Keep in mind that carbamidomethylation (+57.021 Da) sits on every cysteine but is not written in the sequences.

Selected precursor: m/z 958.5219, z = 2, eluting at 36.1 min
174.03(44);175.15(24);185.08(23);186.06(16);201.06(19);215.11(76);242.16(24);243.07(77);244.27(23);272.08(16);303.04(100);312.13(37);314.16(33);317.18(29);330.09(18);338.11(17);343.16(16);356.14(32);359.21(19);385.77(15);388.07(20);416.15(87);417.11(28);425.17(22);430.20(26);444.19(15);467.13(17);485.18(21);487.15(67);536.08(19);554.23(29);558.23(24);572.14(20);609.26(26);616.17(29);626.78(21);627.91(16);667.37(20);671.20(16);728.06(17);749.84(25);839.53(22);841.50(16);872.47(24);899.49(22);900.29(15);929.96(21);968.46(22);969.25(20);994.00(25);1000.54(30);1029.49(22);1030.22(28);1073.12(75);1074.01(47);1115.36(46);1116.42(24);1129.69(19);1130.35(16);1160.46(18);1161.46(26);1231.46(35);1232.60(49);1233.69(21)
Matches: {"ELIESIACTDLLQLAVK": 0.99}
Modified residues: only the fixed ones
Elemental formula: C84H146N20O28S
Theoretical neutral mass: 1915.0336 Da
Neutral mass: 1915.029 Da
Annotation: a2 (215.11), b2 (243.07), y3 (317.18), b3-H2O (338.11), b3 (356.14), y4 (430.20), b4-H2O (467.13), b4 (485.18), b5-H2O (554.23), y5 (558.23), b5 (572.14), b6-H2O (667.37), y8 (899.49), y9 (1000.54), y10 (1160.46), y11 (1231.46)

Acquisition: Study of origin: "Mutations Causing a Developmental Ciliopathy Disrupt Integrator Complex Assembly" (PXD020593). Organisms in this study: Drosophila melanogaster and Homo sapiens. Digestion protease: trypsin. These spectra were measured on Orbitrap Fusion. Fragment masses are of low resolution, good to about 0.5 m/z.